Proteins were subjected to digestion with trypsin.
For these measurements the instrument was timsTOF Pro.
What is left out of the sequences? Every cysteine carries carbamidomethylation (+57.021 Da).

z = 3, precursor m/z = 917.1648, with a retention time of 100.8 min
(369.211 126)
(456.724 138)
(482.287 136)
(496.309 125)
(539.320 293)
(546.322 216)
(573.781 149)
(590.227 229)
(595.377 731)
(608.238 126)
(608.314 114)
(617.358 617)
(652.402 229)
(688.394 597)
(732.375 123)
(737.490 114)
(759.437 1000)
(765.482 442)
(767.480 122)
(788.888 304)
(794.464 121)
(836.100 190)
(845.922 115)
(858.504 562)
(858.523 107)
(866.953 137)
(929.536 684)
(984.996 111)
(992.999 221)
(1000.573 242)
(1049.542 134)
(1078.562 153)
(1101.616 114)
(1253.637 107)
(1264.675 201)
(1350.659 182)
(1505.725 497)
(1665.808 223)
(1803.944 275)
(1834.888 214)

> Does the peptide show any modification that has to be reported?
Yes, the peptide bears oxidation on M10.

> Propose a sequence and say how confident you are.
ILPTAVGLPM[+15.9949]EFSLYTAAVAAASVNVK (prob. 0.99)

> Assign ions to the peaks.
369.211 is PTAV internal | 496.309 is b5 | 546.322 is y5 | 595.377 is b6 | 608.238 is PM[+15.9949]EFS internal | 617.358 is y6 | 652.402 is b7 | 688.394 is y7 | 737.490 is a8 | 759.437 is y8 | 765.482 is b8 | 858.504 is y9 | 929.536 is y10 | 992.999 is y19^2 | 1000.573 is y11 | 1049.542 is y20^2 | 1101.616 is y12 | 1253.637 is y25-17^2 | 1264.675 is y13

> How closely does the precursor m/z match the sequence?
Calculated m/z 917.1663 implies an error of -1.7 ppm.

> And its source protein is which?
Vitellogenin (LOC113039914, A0A6P6J2U4, Carassius auratus), residues 791 to 817; it is shared, with other genes numbering 4.

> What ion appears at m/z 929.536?
Identity of m/z 929.536: y10 - the last 10 residues (AVAAASVNVK), charge 1+.

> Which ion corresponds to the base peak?
Assignment for m/z 759.437: y8, i.e. the last 8 residues (AAASVNVK), charge 1+.